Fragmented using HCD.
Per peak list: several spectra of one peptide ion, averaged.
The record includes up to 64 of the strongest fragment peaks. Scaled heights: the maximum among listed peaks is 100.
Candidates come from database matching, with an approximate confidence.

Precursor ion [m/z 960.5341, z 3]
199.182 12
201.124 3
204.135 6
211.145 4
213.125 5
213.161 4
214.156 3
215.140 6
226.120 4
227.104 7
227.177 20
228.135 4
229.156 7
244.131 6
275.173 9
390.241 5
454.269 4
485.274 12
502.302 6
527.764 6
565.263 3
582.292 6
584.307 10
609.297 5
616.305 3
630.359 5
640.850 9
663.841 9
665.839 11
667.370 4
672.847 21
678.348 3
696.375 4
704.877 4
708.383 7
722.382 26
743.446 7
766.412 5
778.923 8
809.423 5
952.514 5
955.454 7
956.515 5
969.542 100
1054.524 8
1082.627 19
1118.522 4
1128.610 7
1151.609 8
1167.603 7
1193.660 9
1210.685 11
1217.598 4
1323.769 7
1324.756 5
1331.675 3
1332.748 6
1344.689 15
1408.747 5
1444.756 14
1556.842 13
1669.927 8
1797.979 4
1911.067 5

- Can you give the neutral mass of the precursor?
  M = (m/z − 1.00728) × 3 = 2878.580 Da.

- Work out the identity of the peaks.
  204.135 [y_2], 275.173 [y_3], 502.302 [y_5], 630.359 [y_6], 743.446 [y_7], 969.542 [y_9], 485.274 [y_9++], 1082.627 [y_10], 1210.685 [y_11], 1323.769 [y_12], 227.177 [b_2], 390.241 [b_3], 1128.610 [b_9], 1344.689 [b_11], 672.847 [b_11++], 722.382 [b_12++], 1556.842 [b_13], 778.923 [b_13++], 1669.927 [b_14], 1797.979 [b_15], 1911.067 [b_16], 952.514 [y_9-NH3], 1193.660 [y_11-NH3], 663.841 [b_11-H2O++], 199.182 [a_2], 201.124 [internal IS], 211.145 [internal LP], 213.161 [internal VL], 226.120 [internal PQ], 227.104 [internal PE], 228.135 [internal NI], 582.292 [internal PELQN], 1324.756 [y_12 isotope]

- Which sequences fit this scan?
  ILYPQDREISEVLLQLPELQNIAGK [0.99]

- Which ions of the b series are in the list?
  b2, b3, b9, b11, b12, b13, b14, b15 and b16.

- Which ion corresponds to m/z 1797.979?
  m/z 1797.979 is due to b_15, that is, the first 15 residues (ILYPQDREISEVLLQ), charge 1+.

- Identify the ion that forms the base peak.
  m/z 969.542: y_9, the last 9 residues (PELQNIAGK), charge 1+.

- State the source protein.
  Uroporphyrinogen-III synthase (hemD, P09126), residues 103 to 127.